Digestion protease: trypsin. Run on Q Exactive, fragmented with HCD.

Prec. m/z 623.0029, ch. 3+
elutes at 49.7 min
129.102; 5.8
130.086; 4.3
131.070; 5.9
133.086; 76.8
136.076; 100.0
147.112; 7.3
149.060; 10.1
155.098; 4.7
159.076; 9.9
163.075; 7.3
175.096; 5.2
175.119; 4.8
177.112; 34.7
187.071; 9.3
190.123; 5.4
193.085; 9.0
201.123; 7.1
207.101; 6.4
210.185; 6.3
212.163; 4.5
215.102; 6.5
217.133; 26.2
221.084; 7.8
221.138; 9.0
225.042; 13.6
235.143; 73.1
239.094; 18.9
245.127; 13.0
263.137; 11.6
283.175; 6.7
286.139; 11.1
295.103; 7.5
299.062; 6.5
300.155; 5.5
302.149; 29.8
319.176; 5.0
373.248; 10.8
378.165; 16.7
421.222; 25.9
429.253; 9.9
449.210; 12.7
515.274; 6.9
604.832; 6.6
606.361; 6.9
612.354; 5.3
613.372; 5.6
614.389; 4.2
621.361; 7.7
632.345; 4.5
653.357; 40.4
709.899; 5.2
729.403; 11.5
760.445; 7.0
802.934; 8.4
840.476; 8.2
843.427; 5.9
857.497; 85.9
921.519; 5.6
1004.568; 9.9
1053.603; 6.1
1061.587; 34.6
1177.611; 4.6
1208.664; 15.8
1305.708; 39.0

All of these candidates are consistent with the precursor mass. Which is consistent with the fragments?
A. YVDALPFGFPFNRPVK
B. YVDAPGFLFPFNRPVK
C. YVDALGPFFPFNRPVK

Selected: A, YVDALPFGFPFNRPVK. b and y ions matched in the spectrum: 15 for A, 11 for B and 13 for C.

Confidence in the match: 0.99
Annotation: {"y1": 147.112, "y5": 613.372, "y6": 760.445, "y7": 857.497, "y7²⁺": 429.253, "y8": 1004.568, "y9": 1061.587, "y10": 1208.664, "y10²⁺": 604.832, "y11": 1305.708, "y11²⁺": 653.357, "y12²⁺": 709.899, "y14²⁺": 802.934, "b2": 263.137, "b3": 378.165, "y1-H2O": 129.102, "y1-NH3": 130.086, "y7-NH3": 840.476, "b2-H2O": 245.127, "a2": 235.143, "int(DA-CO)": 159.076, "int(DA)": 187.071, "int(VD)": 215.102, "int(VDA)": 286.139, "int(DAL)": 300.155, "int(PFG)": 302.149, "int(PFNR)": 515.274, "imm(Y)": 136.076}